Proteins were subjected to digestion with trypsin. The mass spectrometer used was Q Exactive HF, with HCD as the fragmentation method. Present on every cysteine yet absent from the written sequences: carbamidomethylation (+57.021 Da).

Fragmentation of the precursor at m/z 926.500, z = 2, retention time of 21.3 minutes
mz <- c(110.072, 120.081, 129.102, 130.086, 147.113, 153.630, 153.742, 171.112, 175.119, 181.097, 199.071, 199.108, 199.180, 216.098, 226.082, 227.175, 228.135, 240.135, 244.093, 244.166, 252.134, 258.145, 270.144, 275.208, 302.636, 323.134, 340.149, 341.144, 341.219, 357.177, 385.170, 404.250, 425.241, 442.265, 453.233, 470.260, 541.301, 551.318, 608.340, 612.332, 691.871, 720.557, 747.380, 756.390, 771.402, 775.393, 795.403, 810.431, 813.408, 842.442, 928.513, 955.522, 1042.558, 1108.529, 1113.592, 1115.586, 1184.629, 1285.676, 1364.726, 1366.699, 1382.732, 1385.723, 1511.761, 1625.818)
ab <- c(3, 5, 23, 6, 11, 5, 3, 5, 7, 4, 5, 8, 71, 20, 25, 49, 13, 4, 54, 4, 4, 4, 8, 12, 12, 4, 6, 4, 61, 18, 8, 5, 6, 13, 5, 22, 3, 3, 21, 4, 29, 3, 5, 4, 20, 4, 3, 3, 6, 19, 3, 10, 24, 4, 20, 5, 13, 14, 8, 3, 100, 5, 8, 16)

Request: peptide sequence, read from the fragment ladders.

The uncharged mass of the precursor at m/z 926.500 (2+) is 1850.985 Da.

y series, C-terminal end first, starting from the mass of water plus a proton (19.018):
y1 147.113: +128.095 = K
y2 275.208: +128.095 = K
y3 404.250: +129.042 = E
y4 551.318: +147.068 = F
y5 608.340: +57.022 = G
y6 771.402: +163.062 = Y
y7 842.442: +71.040 = A
y8 955.522: +113.080 = L/I
y9 1042.558: +87.036 = S
y10 1113.592: +71.034 = A
y11 1184.629: +71.037 = A
y12 1285.676: +101.047 = T
y13 1382.732: +97.056 = P
y14 1511.761: +129.029 = E
y15 1625.818: +114.057 = N
Subtract the last y ion from the whole peptide (MH+): 226.17 = possibly L/I + L/I

Take a proton (1.007) as the start and read the b series from the N-terminus:
b2 227.175: +226.168 = possibly L/I + L/I
b3 341.219: +114.044 = N
b4 470.260: +129.041 = E
b? 810.431: +340.171 = a gap, left open

Together the steps give (226.168 Da)NEPTAASLAYGFEKK, with each open stretch written as its mass. Mass does not tell L from I, so L stands for either.

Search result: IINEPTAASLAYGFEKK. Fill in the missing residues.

Gap 226.168 -> II (226.168)
Total: 1850.978 Da calculated, 1850.985 Da from the precursor.

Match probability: 0.99
Peak annotations: 147.113 [y1], 275.208 [y2], 404.250 [y3], 551.318 [y4], 608.340 [y5], 771.402 [y6], 842.442 [y7], 955.522 [y8], 1042.558 [y9], 1113.592 [y10], 1184.629 [y11], 1285.676 [y12], 1382.732 [y13], 691.871 [y13(2+)], 1511.761 [y14], 756.390 [y14(2+)], 1625.818 [y15], 813.408 [y15(2+)], 227.175 [b2], 341.219 [b3], 470.260 [b4], 810.431 [b8], 129.102 [y1-H2O], 130.086 [y1-NH3], 1364.726 [y13-H2O], 747.380 [y14-H2O(2+)], 453.233 [b4-NH3], 199.180 [a2], 442.265 [a4], 171.112 [int(PT-CO)], 181.097 [int(PT-H2O)], 199.108 [int(PT)], 216.098 [int(NE-CO)], 226.082 [int(NE-H2O)], 228.135 [int(IN)], 240.135 [int(EK-H2O)], 244.093 [int(NE)], 252.134 [int(PTA-H2O)], 258.145 [int(EK)], 270.144 [int(PTA)], 323.134 [int(NEP-H2O)], 341.144 [int(NEP)], 357.177 [int(INE)], 541.301 [int(PTAASL)], 120.081 [imm. F]